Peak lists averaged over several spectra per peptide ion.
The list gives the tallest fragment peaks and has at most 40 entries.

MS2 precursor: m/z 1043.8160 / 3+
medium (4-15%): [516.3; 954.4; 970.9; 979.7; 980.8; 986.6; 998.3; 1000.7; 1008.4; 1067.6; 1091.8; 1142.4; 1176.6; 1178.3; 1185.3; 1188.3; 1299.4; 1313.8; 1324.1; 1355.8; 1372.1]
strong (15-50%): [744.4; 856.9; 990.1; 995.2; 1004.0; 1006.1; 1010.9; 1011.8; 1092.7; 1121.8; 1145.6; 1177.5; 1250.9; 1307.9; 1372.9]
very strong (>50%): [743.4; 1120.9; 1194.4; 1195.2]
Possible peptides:
1. (+42.01)-MNVENIFGNEEVNVEEIEKLS(+79.97)NSEIK, probability 0.45
2. (+42.01)-MNVENIFGNEEVNVEEIEKLSNS(+79.97)EIK, probability 0.45
Too few site-determining ions to place the modification firmly.
Peak assignments, assuming the first: y20++ (1194.4); y19++ (1120.9); b6 (743.4); y21++ (1250.9); y22++ (1307.9); b6 M+1 (744.4); y14++ or y15-H3PO4++ (856.9); b4 (516.3); y16++ (970.9); y8 (998.3); y23++ (1372.1)

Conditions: Derived from Plasmodium falciparum. The experiment used CID for fragmentation. Fragment m/z values are accurate only to about 0.5.